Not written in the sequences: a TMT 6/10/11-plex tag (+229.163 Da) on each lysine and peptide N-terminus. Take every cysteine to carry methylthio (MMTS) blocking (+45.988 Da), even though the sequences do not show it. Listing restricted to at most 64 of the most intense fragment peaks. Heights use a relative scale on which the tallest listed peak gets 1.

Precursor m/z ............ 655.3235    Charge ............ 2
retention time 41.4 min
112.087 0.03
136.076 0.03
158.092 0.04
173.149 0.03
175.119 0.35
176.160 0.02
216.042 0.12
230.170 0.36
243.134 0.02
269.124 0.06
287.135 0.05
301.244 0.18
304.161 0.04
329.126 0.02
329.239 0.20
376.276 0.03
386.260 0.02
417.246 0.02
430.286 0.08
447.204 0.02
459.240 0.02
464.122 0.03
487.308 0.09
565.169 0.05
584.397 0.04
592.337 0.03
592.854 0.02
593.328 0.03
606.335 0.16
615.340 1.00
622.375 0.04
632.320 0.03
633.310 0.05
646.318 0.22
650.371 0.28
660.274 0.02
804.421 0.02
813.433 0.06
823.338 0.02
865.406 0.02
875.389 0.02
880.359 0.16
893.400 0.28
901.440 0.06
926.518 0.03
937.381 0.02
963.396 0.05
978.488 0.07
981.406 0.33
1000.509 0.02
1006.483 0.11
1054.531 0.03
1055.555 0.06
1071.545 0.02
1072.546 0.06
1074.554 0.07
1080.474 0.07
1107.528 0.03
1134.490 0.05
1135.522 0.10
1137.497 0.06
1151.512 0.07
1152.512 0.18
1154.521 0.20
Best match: VTGYY(+79.97)IER
Certainty: 0.99
Next best: none in contention
PTMs: phosphorylation on Y5
Elemental formula: C54[13C]4H90N12[15N]O19P
Explained intensity: 59%
Protein's organism: Mus musculus
Measured neutral mass: 1308.632 Da
Explained peaks:
112.087 0.03 "Imm-R-NH3"
136.076 0.03 "Imm-Y"
158.092 0.04 "y1-NH3"
173.149 0.03 "unassigned"
175.119 0.35 "y1"
176.160 0.02 "unassigned"
216.042 0.12 "Imm-Y(ph)"
230.170 0.36 "cleaved tag"
243.134 0.02 "internal-IE"
269.124 0.06 "unassigned"
287.135 0.05 "y2-NH3"
301.244 0.18 "a1"
304.161 0.04 "y2"
329.126 0.02 "unassigned"
329.239 0.20 "b1"
376.276 0.03 "unassigned"
386.260 0.02 "unassigned"
417.246 0.02 "y3"
430.286 0.08 "b2"
447.204 0.02 "unassigned"
459.240 0.02 "unassigned"
464.122 0.03 "internal-GYY(+79.97)"
487.308 0.09 "b3"
565.169 0.05 "internal-TGYY(+79.97)"
584.397 0.04 "unassigned"
592.337 0.03 "unassigned"
592.854 0.02 "unassigned"
593.328 0.03 "unassigned"
606.335 0.16 "parent-H3PO4 2+"
615.340 1.00 "unassigned"
622.375 0.04 "a4"
632.320 0.03 "unassigned"
633.310 0.05 "unassigned"
646.318 0.22 "parent-H2O 2+"
650.371 0.28 "b4"
660.274 0.02 "y4"
804.421 0.02 "unassigned"
813.433 0.06 "unassigned"
823.338 0.02 "y5"
865.406 0.02 "a5"
875.389 0.02 "b5-H2O"
880.359 0.16 "y6"
893.400 0.28 "b5"
901.440 0.06 "unassigned"
926.518 0.03 "unassigned"
937.381 0.02 "unassigned"
963.396 0.05 "y7-H2O"
978.488 0.07 "a6"
981.406 0.33 "y7"
1000.509 0.02 "unassigned"
1006.483 0.11 "b6"
1054.531 0.03 "unassigned"
1055.555 0.06 "unassigned"
1071.545 0.02 "unassigned"
1072.546 0.06 "unassigned"
1074.554 0.07 "unassigned"
1080.474 0.07 "unassigned"
1107.528 0.03 "a7"
1134.490 0.05 "unassigned"
1135.522 0.10 "b7"
1137.497 0.06 "unassigned"
1151.512 0.07 "unassigned"
1152.512 0.18 "unassigned"
1154.521 0.20 "unassigned"

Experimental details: Taxon: Mus musculus. Sample details: strain: C57BL/6J; material: quadriceps muscle; extract: TiO2 phosphopeptide enrichment (acetyl-lysine flow-through); sex: male; mixed groups: young, aged, aged + Corylin, pooled reference. The peptides result from digestion with trypsin. MS/MS acquired on Orbitrap Fusion Lumos.